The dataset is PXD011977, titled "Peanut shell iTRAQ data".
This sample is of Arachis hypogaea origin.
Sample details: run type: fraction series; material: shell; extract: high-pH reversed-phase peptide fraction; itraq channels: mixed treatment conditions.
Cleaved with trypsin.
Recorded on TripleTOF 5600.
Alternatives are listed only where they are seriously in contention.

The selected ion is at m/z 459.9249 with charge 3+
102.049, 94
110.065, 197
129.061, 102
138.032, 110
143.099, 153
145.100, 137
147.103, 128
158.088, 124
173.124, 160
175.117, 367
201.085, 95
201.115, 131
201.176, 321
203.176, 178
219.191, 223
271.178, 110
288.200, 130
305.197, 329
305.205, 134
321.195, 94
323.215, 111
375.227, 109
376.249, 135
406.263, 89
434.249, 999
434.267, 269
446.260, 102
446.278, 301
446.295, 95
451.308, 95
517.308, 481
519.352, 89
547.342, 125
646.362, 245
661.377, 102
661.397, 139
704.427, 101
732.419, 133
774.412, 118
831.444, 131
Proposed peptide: (+304.21)-EIGGAEAASLR
Reliability: almost certain, 99%
Also possible: nothing close
Mods: an iTRAQ 8-plex tag on the N-terminus; Monoisotopic mass: 1376.7566 Da; Cleavages seen: 9 of 10; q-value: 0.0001; Precursor neutral mass: 1376.753 Da; Order taken from the database: A8-S9
Assigned peaks: y1 at 175.117, int(AE) at 201.085, y2-NH3 at 271.178, y2 at 288.200, a1 at 406.263, b1 at 434.249, y4 at 446.278, y5 at 517.308, a2 at 519.352, b2 at 547.342, y6 at 646.362, b4 at 661.377, a5 at 704.427, b5 at 732.419, y8 at 774.412, y9 at 831.444